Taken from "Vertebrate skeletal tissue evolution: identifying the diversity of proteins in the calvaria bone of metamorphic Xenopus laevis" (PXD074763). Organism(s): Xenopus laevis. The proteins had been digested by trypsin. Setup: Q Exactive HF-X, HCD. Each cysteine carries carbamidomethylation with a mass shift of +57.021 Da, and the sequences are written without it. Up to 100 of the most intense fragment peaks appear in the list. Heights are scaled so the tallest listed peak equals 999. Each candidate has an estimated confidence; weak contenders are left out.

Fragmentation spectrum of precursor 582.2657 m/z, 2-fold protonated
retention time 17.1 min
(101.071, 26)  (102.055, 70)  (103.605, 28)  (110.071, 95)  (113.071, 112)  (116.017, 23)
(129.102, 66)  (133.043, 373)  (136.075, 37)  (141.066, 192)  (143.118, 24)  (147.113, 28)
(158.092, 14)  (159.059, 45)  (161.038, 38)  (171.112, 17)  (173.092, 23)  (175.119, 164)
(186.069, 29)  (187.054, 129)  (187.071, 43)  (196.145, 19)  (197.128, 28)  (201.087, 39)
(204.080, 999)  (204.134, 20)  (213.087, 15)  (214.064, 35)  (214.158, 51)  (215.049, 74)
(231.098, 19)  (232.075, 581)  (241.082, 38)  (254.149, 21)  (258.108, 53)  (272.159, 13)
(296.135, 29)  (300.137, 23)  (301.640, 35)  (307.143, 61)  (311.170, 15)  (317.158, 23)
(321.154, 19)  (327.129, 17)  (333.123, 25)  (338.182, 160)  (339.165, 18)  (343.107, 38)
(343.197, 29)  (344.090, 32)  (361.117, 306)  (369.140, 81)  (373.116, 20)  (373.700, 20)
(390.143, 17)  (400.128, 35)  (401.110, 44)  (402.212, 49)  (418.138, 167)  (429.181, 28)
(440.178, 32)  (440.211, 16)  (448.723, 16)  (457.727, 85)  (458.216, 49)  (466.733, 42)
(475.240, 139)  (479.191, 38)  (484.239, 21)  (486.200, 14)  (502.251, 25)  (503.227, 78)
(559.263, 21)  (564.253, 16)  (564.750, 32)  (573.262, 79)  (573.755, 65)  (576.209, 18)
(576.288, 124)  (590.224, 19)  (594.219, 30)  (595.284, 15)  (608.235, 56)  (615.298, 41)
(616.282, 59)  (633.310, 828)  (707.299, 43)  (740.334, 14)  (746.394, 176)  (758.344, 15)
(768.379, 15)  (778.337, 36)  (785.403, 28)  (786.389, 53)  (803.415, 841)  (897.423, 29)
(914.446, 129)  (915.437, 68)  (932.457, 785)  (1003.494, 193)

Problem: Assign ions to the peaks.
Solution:
* 102.055 = Imm-E
* 110.071 = Imm-H
* 133.043 = a1
* 136.075 = Imm-Y
* 143.118 = int GI-CO
* 158.092 = y1-NH3
* 171.112 = int GI
* 173.092 = int AE-CO
* 175.119 = y1
* 187.071 = int EG
* 201.087 = int AE
* 204.080 = a2
* 214.064 = b2-H2O
* 232.075 = b2
* 254.149 = int IGT-H2O
* 258.108 = int AEG
* 272.159 = int IGT
* 296.135 = int GTH
* 317.158 = y5^2
* 321.154 = y2-NH3
* 333.123 = a3
* 338.182 = y2
* 343.107 = b3-H2O
* 361.117 = b3
* 373.700 = y6^2
* 390.143 = a4
* 400.128 = b4-H2O
* 402.212 = y7^2
* 418.138 = b4
* 457.727 = y8-H2O^2
* 458.216 = y3-NH3
* 466.733 = y8^2
* 475.240 = y3
* 486.200 = b9-H2O^2
* 502.251 = y9^2
* 559.263 = y4-NH3
* 573.262 = parent-H2O^2
* 573.755 = parent-NH3^2
* 576.288 = y4
* 615.298 = y5-H2O
* 616.282 = y5-NH3
* 633.310 = y5
* 746.394 = y6
* 785.403 = y7-H2O
* 786.389 = y7-NH3
* 803.415 = y7
* 914.446 = y8-H2O
* 915.437 = y8-NH3
* 932.457 = y8
* 1003.494 = y9

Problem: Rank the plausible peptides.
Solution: CAEGIGTHYR
Probability: 99%